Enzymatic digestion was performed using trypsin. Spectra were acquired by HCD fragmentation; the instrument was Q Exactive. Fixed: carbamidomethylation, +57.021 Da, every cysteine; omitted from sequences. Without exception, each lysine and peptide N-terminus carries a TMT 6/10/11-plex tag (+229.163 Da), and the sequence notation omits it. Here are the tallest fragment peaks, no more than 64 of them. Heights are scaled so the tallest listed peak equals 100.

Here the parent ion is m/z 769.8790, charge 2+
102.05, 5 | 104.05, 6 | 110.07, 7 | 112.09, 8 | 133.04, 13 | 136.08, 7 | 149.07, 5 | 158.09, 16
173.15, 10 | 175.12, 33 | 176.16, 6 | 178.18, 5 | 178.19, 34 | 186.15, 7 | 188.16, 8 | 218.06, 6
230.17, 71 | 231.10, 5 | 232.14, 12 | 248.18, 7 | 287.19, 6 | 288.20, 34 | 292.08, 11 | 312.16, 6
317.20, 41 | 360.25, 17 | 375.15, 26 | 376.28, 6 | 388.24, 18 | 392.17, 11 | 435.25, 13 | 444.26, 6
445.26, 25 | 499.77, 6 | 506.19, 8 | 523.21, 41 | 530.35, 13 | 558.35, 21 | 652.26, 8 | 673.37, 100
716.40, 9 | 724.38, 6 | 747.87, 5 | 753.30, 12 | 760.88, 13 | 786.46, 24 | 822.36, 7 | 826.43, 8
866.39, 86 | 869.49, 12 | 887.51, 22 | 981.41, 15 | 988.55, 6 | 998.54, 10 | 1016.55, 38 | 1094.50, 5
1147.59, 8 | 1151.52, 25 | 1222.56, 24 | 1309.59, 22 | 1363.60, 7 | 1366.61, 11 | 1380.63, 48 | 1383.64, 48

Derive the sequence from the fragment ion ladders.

Precursor (2+) at m/z 769.8790: neutral mass 1537.743 Da.

Reading the y ions from the C-terminus, with water plus a proton (19.018) as the start:
y1 175.12: +156.10 = R
y2 232.14: +57.02 = G
y3 392.17: +160.03 = C(+57.02)
y4 523.21: +131.04 = M
y5 652.26: +129.05 = E
y6 753.30: +101.04 = T
y7 866.39: +113.09 = L/I
y8 981.41: +115.02 = D
y9 1094.50: +113.09 = L/I
y10 1151.52: +57.02 = G
y11 1222.56: +71.04 = A
Remainder from the last y ion to MH+: 316.19 = S with the terminal +229.16

The b series is read from the N-terminus and starts from a proton (1.007):
b1 317.20: +316.19 = S with the terminal +229.16
b2 388.24: +71.04 = A
b3 445.26: +57.02 = G
b4 558.35: +113.09 = L/I
b5 673.37: +115.02 = D
b6 786.46: +113.09 = L/I
b7 887.51: +101.05 = T
b8 1016.55: +129.04 = E
b9 1147.59: +131.04 = M
Subtract the last b ion from the whole peptide (MH+, less water): 373.15 = an open gap

The peptide in the match is SAGLDLTEMCGR, at 1537.743 Da by calculation. The masses do not tell L from I, so that choice is not read from the ladders.

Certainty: 99%
Ions assigned: 175.12 y1; 232.14 y2; 392.17 y3; 523.21 y4; 652.26 y5; 753.30 y6; 866.39 y7; 981.41 y8; 1094.50 y9; 1151.52 y10; 1222.56 y11; 317.20 b1; 388.24 b2; 445.26 b3; 558.35 b4; 673.37 b5; 786.46 b6; 887.51 b7; 1016.55 b8; 1147.59 b9; 158.09 y1-NH3; 375.15 y3-NH3; 506.19 y4-NH3; 869.49 b7-H2O; 998.54 b8-H2O; 360.25 a2; 530.35 a4; 988.55 a8; 760.88 parent-H2O++; 218.06 internal CG; 231.10 internal TE; 292.08 internal MC; 102.05 E immonium; 104.05 M immonium; 112.09 R-NH3 immonium; 133.04 C(cam) immonium; 230.17 tag ion